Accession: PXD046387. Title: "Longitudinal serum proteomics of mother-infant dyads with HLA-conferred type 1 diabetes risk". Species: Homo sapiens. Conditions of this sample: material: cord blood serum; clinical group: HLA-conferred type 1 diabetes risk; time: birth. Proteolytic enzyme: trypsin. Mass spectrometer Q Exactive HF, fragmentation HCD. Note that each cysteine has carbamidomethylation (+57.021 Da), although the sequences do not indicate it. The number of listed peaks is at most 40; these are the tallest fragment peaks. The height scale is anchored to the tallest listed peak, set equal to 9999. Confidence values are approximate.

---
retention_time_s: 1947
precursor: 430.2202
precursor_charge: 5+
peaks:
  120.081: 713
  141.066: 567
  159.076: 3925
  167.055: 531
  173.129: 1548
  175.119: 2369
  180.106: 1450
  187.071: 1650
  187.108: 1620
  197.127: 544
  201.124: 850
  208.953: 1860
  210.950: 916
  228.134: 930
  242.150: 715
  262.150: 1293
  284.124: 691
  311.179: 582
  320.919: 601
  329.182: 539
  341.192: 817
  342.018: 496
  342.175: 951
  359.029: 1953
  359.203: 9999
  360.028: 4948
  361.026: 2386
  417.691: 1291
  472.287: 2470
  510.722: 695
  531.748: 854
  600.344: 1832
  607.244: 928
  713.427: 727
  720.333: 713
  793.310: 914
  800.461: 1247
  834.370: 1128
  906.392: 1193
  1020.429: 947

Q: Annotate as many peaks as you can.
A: 159.08 -> a2, 173.13 -> SL-CO internal, 175.12 -> y1, 180.11 -> y3++, 187.07 -> b2, 187.11 -> VS internal, 201.12 -> SL internal, 228.13 -> y4-NH3++, 242.15 -> LQ internal, 262.15 -> y2, 284.12 -> b3, 329.18 -> SLQ internal, 341.19 -> y3-H2O, 342.18 -> y3-NH3, 359.20 -> y3, 472.29 -> y4, 510.72 -> b9++, 600.34 -> y5, 607.24 -> PDHQE internal, 713.43 -> y6, 720.33 -> PDHQEL internal, 793.31 -> b7, 800.46 -> y7, 906.39 -> b8, 1020.43 -> b9

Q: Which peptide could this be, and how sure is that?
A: DAPDHQELNLDVSLQLPSR (confidence 99%)